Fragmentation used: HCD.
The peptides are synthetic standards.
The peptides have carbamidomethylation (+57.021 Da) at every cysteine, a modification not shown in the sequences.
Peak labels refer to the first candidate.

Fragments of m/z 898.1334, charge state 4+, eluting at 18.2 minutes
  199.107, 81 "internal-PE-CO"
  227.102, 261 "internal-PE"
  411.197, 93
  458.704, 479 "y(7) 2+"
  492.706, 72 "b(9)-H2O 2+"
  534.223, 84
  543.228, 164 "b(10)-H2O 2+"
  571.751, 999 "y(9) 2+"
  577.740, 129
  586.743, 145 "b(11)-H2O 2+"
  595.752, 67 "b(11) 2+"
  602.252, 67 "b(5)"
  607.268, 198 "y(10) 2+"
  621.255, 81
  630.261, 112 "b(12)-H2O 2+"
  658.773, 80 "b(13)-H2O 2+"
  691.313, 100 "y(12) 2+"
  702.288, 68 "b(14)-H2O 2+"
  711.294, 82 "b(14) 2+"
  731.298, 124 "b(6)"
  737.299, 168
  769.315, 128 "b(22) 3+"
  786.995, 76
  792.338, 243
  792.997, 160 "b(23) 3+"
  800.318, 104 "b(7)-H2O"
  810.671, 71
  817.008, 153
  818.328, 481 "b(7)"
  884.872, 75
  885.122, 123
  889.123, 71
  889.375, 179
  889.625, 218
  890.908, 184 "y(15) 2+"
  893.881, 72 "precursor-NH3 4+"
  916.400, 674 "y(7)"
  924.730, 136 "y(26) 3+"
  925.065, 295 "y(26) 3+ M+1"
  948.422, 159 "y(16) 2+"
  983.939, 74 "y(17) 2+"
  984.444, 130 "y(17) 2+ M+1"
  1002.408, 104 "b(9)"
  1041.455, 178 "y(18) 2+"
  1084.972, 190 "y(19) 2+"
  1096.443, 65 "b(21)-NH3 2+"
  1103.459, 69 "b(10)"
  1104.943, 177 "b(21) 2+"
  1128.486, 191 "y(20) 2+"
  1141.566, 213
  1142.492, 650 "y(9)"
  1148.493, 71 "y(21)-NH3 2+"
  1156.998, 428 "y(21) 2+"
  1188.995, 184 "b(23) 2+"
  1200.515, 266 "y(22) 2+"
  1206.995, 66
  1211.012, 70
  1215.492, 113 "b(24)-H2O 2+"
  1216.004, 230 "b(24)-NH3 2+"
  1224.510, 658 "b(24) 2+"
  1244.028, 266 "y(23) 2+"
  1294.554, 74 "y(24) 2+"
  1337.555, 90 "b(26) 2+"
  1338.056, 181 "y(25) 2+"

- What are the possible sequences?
  QRSDDESPSTSSGSSDADQRDPAAPEPEEQEER (secure, 98%)

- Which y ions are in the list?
  y7, y9, y10, y12, y15, y16, y17, y18, y19, y20, y21, y22, y23, y24, y25 and y26.

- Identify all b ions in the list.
  b5, b6, b7, b9, b10, b11, b14, b21, b22, b23, b24 and b26.

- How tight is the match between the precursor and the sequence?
  The calculated value is m/z 898.1312, and the resulting error is +2.5 ppm.